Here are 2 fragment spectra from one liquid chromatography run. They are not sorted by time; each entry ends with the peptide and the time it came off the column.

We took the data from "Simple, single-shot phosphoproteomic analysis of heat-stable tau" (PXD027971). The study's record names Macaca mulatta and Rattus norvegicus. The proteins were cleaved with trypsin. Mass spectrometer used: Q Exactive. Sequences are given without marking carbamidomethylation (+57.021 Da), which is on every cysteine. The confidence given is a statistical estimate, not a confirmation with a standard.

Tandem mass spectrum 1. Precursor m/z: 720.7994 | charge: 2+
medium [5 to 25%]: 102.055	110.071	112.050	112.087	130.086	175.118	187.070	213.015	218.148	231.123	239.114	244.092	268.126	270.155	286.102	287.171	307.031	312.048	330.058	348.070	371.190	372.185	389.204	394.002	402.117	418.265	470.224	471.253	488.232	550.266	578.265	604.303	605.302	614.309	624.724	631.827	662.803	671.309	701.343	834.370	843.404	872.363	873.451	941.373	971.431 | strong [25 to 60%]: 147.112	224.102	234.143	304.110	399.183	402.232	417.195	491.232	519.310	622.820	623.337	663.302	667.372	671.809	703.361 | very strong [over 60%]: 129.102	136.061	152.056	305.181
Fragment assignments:
  147.112 y_1
  218.148 y_2
  305.181 y_3
  402.232 y_4
  244.092 b_2
  372.185 b_3
  872.363 b_7
  129.102 y_1-18
  130.086 y_1-17
  287.171 y_3-18
  471.253 y_5-98
  667.372 y_7-98
  834.370 y_8-98
  971.431 y_9-98
  550.266 y_10-98^2+
  491.232 b_4-18
  578.265 b_5-98
  671.809 precursor-98^2+
  402.117 internal-HS[+79.9663]P
  102.055 immonium E
  110.071 immonium H
Suggested sequence: NEKHS[+79.9663]PVS[+79.9663]PSAK
Estimated confidence: 99%
Could also be: none found
Eluted at 25.8 min

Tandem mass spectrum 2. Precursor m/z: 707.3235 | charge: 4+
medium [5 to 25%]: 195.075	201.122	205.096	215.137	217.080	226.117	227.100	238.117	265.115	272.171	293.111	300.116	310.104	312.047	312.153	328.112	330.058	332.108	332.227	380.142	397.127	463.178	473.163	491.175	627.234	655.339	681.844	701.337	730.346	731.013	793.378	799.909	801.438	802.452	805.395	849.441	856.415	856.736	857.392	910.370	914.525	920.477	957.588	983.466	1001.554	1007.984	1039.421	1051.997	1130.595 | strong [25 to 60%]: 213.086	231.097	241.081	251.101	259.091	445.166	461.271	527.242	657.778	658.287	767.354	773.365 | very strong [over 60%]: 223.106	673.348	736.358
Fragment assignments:
  332.227 y_3
  461.271 y_4
  673.348 y_6
  801.438 y_7
  914.525 y_8
  1001.554 y_9
  1130.595 y_10
  681.844 y_12^2+
  1007.984 y_18^2+
  701.337 y_19^3+
  730.346 y_20^3+
  773.365 y_21^3+
  856.736 y_23^3+
  259.091 b_2
  655.339 y_6-18
  241.081 b_2-18
  328.112 b_3-18
  491.175 b_4-18
  231.097 a_2
  380.142 internal-ESY
  527.242 internal-PDEGK
Suggested sequence: EESYESSGEHESLTMESLKPDEGKK
Estimated confidence: 99%
Could also be: none found
Eluted at 94.9 min